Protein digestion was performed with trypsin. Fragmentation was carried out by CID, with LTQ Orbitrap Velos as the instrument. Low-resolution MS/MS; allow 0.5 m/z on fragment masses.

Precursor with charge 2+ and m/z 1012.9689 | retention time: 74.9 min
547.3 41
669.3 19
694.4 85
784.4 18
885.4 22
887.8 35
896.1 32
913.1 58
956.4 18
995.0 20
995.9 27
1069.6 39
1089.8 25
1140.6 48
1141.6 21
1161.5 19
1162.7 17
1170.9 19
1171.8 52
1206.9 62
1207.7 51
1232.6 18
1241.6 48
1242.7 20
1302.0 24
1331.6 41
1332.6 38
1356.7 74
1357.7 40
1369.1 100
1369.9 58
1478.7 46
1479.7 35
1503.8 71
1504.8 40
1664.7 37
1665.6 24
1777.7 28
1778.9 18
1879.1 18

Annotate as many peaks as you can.
547.3 -> y4, 669.3 -> b6, 694.4 -> y5, 784.4 -> b7, 885.4 -> b8, 896.1 -> y15 2+, 956.4 -> b9, 1069.6 -> y8, 1140.6 -> y9, 1141.6 -> y9 isotope, 1232.6 -> b11, 1241.6 -> y10, 1242.7 -> y10 isotope, 1331.6 -> b12, 1332.6 -> b12 isotope, 1356.7 -> y11, 1357.7 -> y11 isotope, 1478.7 -> b13, 1479.7 -> b13 isotope, 1503.8 -> y12, 1504.8 -> y12 isotope, 1664.7 -> b14, 1665.6 -> b14 isotope, 1777.7 -> b15, 1778.9 -> b15 isotope

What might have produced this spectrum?
AYESAFDTAM[Oxidation]EVFWLTK
P(correct): 0.99